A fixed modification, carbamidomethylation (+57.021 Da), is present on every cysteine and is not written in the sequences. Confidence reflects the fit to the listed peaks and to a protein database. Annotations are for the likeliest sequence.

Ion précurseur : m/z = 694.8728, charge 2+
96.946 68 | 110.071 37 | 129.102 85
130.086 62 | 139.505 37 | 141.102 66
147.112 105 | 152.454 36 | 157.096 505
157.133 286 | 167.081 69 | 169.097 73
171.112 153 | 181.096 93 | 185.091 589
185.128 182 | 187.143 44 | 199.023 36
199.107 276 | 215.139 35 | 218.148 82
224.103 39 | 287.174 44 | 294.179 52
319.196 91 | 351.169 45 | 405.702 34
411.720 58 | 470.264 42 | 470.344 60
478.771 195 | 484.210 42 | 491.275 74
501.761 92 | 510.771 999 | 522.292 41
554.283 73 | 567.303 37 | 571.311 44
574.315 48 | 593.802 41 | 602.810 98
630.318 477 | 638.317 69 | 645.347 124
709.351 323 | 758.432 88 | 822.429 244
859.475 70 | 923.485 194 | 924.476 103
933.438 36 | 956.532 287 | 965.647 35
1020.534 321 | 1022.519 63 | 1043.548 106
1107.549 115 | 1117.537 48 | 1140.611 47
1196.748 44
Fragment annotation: 147.112 is y1+, 218.148 is y2+, 319.196 is y3+, 491.275 is y5+, 638.317 is y6+, 709.351 is y7+, 822.429 is y8+, 411.720 is y8++, 923.485 is y9+, 1020.534 is y10+, 510.771 is y10++, 1107.549 is y11+, 554.283 is y11++, 602.810 is y12++, 185.128 is b2+, 567.303 is b6+, 129.102 is y1-H2O+, 130.086 is y1-NH3+, 574.315 is y6-CH4SO+, 758.432 is y8-CH4SO+, 956.532 is y10-CH4SO+, 478.771 is y10-CH4SO++, 501.761 is y10-H2O++, 593.802 is y12-H2O++, 157.133 is a2+, 141.102 is AP-CO internal, 157.096 is PS-CO internal, 167.081 is PS-H2O internal, 169.097 is AP internal, 171.112 is PT-CO internal, 181.096 is PT-H2O internal, 185.091 is PS internal, 187.143 is TL-CO internal, 199.107 is PT internal, 215.139 is TL internal
Sequence: IAPSPTLAM(+15.99)TATAK
Estimated confidence: 99%
Molecular formula: C60H105N15O20S | Calculated mass: 1387.7381 Da | Error: -5.1 ppm | Bonds covered: 11 of 13 | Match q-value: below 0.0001 | Measured neutral mass: 1387.731 Da

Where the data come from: Organism of origin: Nitrospira moscoviensis. Conditions of this sample: run type: fraction series; strain: M-1; genome: NZ_CP011801.1; material: cells; medium: NOB mineral salts medium with nitrite; setting: membrane bioreactor, steady state; extract: soluble protein fraction, high pH reversed-phase fractionated; fraction: high pH fraction 6. Peptides were generated by digestion with trypsin. Spectrometer: Q Exactive.